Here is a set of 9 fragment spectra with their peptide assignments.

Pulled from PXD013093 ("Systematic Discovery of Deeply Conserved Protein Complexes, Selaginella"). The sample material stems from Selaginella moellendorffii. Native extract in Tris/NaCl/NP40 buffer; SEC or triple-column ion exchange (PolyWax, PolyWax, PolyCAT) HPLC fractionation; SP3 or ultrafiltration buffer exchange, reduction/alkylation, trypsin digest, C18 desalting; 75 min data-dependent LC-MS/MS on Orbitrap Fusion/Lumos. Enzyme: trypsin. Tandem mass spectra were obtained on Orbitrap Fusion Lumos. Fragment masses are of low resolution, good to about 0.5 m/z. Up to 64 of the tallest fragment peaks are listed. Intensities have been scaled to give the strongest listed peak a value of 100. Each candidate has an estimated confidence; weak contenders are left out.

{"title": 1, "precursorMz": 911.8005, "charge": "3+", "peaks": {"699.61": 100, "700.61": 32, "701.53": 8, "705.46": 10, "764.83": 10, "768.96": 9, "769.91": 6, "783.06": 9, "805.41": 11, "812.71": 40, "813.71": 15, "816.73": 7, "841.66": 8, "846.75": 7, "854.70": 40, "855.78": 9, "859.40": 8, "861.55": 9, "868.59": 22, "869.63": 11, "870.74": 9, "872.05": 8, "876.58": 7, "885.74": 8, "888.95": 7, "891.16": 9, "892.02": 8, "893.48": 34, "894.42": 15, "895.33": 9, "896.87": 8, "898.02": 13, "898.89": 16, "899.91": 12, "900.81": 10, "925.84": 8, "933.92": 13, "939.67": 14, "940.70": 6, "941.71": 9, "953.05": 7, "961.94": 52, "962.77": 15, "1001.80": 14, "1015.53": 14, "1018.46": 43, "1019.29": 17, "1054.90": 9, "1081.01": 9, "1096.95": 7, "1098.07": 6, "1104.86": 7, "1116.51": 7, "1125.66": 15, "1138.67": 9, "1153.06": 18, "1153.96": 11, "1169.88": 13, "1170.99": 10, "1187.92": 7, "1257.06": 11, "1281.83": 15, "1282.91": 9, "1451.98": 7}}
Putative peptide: IEEMAMYAGEGVGLIDEILPAASVVR
Confidence: 99%
Also possible: none
Elemental formula: C120H197N29O39S2 | Error: +1.2 ppm
Interpreted peaks: 699.61 is y7, 812.71 is y8, 925.84 is y9, 1054.90 is y10, 1169.88 is y11, 1282.91 is y12, 805.41 is y16^2, 933.92 is y19^2, 1015.53 is y20^2, 1081.01 is y21^2, 1116.51 is y22^2, 705.46 is b6, 868.59 is b7, 939.67 is b8, 1125.66 is b10, 1281.83 is b12, 1451.98 is b14, 783.06 is b15^2, 961.94 is b18^2, 1018.46 is b19^2, 700.61 is y7 isotope, 813.71 is y8 isotope, 940.70 is b8 isotope, 1170.99 is y11 isotope

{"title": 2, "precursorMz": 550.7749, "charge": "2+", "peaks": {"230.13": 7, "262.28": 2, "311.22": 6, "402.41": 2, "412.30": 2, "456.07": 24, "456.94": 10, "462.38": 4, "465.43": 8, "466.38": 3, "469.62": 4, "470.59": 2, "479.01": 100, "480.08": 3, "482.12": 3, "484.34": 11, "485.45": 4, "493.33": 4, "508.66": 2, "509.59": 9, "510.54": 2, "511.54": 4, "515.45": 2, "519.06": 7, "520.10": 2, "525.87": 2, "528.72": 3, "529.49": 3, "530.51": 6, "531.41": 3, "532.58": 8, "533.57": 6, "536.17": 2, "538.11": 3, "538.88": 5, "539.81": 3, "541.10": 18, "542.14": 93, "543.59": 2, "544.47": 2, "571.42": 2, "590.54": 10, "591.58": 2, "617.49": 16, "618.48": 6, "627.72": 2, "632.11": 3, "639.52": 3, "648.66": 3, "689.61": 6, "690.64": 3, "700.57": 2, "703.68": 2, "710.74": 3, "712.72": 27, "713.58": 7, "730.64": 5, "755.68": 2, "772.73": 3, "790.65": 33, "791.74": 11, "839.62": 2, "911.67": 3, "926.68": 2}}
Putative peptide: YM[Oxidation]TVQSLSR
Confidence: 99%
Also possible: none
Elemental formula: C46H77N13O16S | Error: +1.9 ppm
Interpreted peaks: 262.28 is y2, 462.38 is y4, 590.54 is y5, 689.61 is y6, 790.65 is y7, 311.22 is b2, 412.30 is b3, 511.54 is b4, 639.52 is b5, 839.62 is b7, 926.68 is b8, 493.33 is b4-18, 542.14 is prec-18^2, 591.58 is y5 isotope, 690.64 is y6 isotope, 791.74 is y7 isotope

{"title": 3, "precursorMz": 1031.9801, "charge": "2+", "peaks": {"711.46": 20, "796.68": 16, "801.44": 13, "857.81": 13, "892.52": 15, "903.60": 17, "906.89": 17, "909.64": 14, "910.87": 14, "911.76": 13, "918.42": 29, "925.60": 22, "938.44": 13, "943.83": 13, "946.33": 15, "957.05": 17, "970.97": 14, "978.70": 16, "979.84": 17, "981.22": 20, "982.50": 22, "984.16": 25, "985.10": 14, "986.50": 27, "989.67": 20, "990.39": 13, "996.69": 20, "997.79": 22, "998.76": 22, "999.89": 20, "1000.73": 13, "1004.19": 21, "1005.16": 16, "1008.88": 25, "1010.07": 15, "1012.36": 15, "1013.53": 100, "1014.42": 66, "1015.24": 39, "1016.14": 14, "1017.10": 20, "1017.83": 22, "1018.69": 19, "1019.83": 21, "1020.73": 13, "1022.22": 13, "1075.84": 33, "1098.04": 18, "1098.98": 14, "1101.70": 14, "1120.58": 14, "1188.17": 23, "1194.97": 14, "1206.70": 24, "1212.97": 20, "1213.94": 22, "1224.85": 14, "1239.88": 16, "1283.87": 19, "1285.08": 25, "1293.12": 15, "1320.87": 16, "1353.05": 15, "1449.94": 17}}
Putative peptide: LEEEIENMGGHLNAYTSR
Confidence: 90%
Also possible: none
Elemental formula: C86H135N25O32S | Error: +1.5 ppm
Interpreted peaks: 711.46 is y6, 1075.84 is y10, 1206.70 is y11, 1320.87 is y12

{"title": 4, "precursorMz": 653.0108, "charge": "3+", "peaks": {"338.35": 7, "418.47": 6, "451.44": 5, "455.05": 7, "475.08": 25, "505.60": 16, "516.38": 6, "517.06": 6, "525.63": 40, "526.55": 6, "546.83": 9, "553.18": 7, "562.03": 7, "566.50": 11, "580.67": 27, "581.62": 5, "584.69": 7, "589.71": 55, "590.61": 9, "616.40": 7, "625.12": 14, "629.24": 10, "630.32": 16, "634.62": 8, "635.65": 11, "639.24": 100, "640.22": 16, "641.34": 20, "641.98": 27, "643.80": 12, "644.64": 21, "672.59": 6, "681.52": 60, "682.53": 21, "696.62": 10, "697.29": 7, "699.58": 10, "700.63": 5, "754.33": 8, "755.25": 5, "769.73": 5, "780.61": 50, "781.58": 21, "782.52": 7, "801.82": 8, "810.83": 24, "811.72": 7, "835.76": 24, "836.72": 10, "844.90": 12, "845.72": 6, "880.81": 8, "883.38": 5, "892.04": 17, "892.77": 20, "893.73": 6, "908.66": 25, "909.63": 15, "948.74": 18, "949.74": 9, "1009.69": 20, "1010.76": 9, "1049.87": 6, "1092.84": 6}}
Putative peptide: LRPGTFYLTQVDDLYR
Confidence: 99%
Also possible: none
Elemental formula: C90H137N23O26 | Error: +0.0 ppm
Interpreted peaks: 338.35 is y2, 451.44 is y3, 566.50 is y4, 681.52 is y5, 780.61 is y6, 908.66 is y7, 455.05 is y7^2, 1009.69 is y8, 505.60 is y8^2, 562.03 is y9^2, 643.80 is y10^2, 844.90 is y14^2, 672.59 is b6, 418.47 is b7^2, 948.74 is b8, 475.08 is b8^2, 1049.87 is b9, 525.63 is b9^2, 589.71 is b10^2, 639.24 is b11^2, 696.62 is b12^2, 810.83 is b14^2, 892.04 is b15^2, 634.62 is y10-18^2, 580.67 is b10-18^2, 835.76 is b7 or y14-18^2, 682.53 is y5 isotope, 781.58 is y6 isotope, 909.63 is y7 isotope, 949.74 is b8 isotope, 1010.76 is y8 isotope

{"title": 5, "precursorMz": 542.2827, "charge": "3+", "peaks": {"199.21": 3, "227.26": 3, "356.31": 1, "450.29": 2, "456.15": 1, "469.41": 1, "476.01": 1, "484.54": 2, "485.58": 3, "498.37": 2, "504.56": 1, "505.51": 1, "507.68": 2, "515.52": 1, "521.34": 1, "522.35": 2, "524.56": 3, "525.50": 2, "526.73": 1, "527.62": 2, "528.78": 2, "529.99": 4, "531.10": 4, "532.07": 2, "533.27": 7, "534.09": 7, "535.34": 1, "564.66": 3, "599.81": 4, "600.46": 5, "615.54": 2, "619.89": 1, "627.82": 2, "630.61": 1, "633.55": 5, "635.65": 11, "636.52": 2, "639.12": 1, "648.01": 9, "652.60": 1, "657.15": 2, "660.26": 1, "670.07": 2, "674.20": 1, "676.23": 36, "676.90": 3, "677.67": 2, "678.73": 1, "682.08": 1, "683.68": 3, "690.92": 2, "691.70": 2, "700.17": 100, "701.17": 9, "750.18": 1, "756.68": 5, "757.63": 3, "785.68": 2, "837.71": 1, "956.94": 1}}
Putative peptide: LIEAAVESVHEGWGK
Confidence: 99%
Also possible: none
Elemental formula: C73H113N19O23 | Error: +0.4 ppm
Interpreted peaks: 599.81 is y11^2, 635.65 is y12^2, 700.17 is y13^2, 756.68 is y14^2, 227.26 is b2, 498.37 is b5, 199.21 is a2

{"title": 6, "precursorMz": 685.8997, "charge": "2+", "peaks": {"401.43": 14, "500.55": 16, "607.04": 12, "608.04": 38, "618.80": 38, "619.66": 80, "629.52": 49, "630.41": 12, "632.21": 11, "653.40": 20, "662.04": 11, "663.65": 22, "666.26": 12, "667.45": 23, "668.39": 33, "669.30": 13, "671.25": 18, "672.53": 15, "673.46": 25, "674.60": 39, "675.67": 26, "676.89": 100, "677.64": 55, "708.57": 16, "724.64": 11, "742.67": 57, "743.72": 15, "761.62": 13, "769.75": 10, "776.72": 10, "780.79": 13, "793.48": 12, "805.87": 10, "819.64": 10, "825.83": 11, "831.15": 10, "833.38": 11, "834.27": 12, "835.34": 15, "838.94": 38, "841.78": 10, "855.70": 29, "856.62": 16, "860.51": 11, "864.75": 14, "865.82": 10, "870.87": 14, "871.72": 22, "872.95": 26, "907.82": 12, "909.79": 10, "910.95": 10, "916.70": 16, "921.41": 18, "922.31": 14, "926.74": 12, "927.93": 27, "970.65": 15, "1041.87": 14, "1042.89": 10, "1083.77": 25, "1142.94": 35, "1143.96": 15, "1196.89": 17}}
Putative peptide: VETDALLEVLLR
Confidence: 99%
Also possible: none
Elemental formula: C61H107N15O20 | Error: +2.3 ppm
Interpreted peaks: 401.43 is y3, 500.55 is y4, 742.67 is y6, 855.70 is y7, 926.74 is y8, 1041.87 is y9, 1142.94 is y10, 871.72 is b8, 970.65 is b9, 1083.77 is b10, 1196.89 is b11, 909.79 is y8-17, 629.52 is y5 or b6, 724.64 is b7-18 or y6-18, 676.89 is prec-18^2, 743.72 is y6 isotope, 856.62 is y7 isotope, 1042.89 is y9 isotope, 1143.96 is y10 isotope

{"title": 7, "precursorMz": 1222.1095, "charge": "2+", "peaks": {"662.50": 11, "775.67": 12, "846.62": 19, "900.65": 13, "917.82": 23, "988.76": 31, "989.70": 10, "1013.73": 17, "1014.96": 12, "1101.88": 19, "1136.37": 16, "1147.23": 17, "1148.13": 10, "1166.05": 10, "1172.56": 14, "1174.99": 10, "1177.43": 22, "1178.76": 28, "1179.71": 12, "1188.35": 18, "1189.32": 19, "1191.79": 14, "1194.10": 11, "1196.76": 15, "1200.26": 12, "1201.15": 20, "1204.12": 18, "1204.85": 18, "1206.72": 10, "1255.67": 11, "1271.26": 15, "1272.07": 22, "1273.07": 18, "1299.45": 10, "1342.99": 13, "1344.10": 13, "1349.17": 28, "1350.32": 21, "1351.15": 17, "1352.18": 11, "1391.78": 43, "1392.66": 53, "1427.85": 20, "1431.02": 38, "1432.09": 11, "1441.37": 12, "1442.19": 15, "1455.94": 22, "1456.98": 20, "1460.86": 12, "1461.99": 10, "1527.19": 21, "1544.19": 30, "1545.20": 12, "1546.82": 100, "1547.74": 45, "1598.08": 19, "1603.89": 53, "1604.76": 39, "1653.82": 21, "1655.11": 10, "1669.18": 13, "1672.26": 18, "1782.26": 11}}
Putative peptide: TAFEDAHQLSELLAAAIATGEER
Confidence: 99%
Also possible: none
Elemental formula: C105H167N29O38 | Error: +0.7 ppm
Interpreted peaks: 662.50 is y6, 775.67 is y7, 846.62 is y8, 917.82 is y9, 988.76 is y10, 1101.88 is y11, 1431.02 is y14, 1544.19 is y15, 1672.26 is y16, 1136.37 is y21^2, 900.65 is b8, 1013.73 is b9, 1342.99 is b12, 1455.94 is b13, 1598.08 is b15, 1669.18 is b16, 1782.26 is b17, 1655.11 is y16-17, 989.70 is y10 isotope, 1432.09 is y14 isotope, 1456.98 is b13 isotope, 1545.20 is y15 isotope

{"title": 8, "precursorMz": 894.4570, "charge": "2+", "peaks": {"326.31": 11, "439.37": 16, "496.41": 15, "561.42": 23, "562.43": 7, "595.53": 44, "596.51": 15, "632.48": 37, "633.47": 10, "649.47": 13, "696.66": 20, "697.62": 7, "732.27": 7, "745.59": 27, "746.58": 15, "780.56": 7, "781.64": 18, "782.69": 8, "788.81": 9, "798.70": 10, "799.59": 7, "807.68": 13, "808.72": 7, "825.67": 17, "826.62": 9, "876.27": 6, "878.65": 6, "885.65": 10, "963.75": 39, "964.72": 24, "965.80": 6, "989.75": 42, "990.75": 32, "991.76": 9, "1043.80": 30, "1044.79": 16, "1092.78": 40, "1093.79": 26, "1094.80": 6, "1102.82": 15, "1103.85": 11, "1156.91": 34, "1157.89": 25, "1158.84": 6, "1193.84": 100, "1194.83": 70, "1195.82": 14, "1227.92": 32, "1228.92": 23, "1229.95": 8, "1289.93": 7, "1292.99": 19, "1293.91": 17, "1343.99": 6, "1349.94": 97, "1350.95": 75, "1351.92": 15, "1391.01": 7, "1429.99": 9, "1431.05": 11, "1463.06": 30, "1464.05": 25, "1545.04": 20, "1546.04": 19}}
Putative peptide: DPILGVTEAFLADSDPK
Confidence: 99%
Also possible: none
Elemental formula: C80H126N18O28 | Error: +0.3 ppm
Interpreted peaks: 561.42 is y5, 632.48 is y6, 745.59 is y7, 963.75 is y9, 1092.78 is y10, 1193.84 is y11, 1292.99 is y12, 1349.94 is y13, 1463.06 is y14, 732.27 is y14^2, 788.81 is y15^2, 326.31 is b3, 439.37 is b4, 496.41 is b5, 595.53 is b6, 696.66 is b7, 825.67 is b8, 1043.80 is b10, 1156.91 is b11, 1227.92 is b12, 1429.99 is b14, 1545.04 is b15, 807.68 is b8-18, 878.65 is b9-18, 885.65 is prec-18^2, 562.43 is y5 isotope, 596.51 is b6 isotope, 633.47 is y6 isotope, 697.62 is b7 isotope, 746.58 is y7 isotope, 808.72 is b8-18 isotope, 826.62 is b8 isotope, 964.72 is y9 isotope, 1044.79 is b10 isotope, 1093.79 is y10 isotope, 1157.89 is b11 isotope, 1194.83 is y11 isotope, 1228.92 is b12 isotope, 1293.91 is y12 isotope, 1350.95 is y13 isotope, 1431.05 is b14 isotope, 1464.05 is y14 isotope, 1546.04 is b15 isotope

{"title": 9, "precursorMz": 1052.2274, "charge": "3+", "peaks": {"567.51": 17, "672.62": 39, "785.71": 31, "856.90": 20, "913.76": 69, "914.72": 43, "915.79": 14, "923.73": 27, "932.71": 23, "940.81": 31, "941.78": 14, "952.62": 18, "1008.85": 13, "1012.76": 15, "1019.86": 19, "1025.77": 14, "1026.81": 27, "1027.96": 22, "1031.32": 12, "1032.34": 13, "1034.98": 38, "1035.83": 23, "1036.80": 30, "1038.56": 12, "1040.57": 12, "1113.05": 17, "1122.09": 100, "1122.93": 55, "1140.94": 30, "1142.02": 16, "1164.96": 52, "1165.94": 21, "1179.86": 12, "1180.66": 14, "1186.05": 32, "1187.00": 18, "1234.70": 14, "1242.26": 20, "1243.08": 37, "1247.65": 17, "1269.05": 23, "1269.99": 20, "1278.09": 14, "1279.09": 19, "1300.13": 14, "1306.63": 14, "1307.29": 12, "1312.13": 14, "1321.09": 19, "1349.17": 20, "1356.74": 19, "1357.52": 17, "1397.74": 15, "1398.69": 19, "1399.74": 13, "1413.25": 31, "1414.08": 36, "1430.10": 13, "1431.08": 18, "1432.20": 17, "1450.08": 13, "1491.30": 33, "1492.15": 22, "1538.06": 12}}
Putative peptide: IVESSPALQQSEEFLDIQNLGAIDILGVR
Confidence: 90%
Also possible: none
Elemental formula: C139H228N36O47 | Error: +1.5 ppm | Species: Selaginella moellendorffii
Interpreted peaks: 672.62 is y6, 785.71 is y7, 913.76 is y9, 1026.81 is y10, 1140.94 is y11, 1269.05 is y12, 1179.86 is y21^2, 1186.05 is b22^2, 1242.26 is b23^2, 1300.13 is b24^2, 1025.77 is a10, 914.72 is y9 isotope, 1027.96 is y10 isotope, 1142.02 is y11 isotope, 1269.99 is y12 isotope